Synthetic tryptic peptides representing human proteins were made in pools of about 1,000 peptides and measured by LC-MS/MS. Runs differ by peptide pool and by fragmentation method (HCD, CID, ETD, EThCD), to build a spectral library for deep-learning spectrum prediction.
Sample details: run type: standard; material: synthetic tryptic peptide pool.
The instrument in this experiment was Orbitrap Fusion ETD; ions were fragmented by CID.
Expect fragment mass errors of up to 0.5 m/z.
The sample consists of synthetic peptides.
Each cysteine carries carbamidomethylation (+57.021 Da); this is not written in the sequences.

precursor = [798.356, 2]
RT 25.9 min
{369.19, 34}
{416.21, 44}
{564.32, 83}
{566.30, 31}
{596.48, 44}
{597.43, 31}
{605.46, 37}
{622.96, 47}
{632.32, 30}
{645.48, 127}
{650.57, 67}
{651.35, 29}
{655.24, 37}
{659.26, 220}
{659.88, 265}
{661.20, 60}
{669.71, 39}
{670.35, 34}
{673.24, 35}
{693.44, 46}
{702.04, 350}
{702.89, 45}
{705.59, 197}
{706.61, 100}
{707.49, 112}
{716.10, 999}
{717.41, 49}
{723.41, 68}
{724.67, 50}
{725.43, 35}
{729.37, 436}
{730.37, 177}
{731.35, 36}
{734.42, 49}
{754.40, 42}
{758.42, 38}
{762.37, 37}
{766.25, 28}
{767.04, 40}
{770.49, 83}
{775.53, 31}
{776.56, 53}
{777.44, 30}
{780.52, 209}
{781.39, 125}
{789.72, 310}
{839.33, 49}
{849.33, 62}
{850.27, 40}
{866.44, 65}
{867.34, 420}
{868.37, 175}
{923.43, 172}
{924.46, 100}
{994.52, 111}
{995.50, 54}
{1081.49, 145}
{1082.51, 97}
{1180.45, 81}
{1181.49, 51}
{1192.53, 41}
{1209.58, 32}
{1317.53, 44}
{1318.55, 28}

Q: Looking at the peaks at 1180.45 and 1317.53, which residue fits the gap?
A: That is a gap of 137.08, so it matches histidine (H) (residue mass 137.06).

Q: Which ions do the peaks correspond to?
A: y3 416.21, y5 632.32, y6 729.37, y7 866.44, y8 923.43, y9 994.52, y10 1081.49, y11 1209.58, y11(2+) 605.46, y13(2+) 705.59, b7 673.24, b9 867.34, b12 1180.45, b13 1317.53, b13(2+) 659.26, b14(2+) 716.10, y11-NH3 1192.53, b4-H2O 369.19, b7-H2O 655.24, b9-H2O 849.33, a9 839.33, parent-H2O(2+) 789.72, b9+i 868.37, y8+i 924.46, y9+i 995.50, y10+i 1082.51, b12+i 1181.49, b13+i 1318.55

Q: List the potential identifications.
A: GEAEQSAGHPSEHLF, 0.99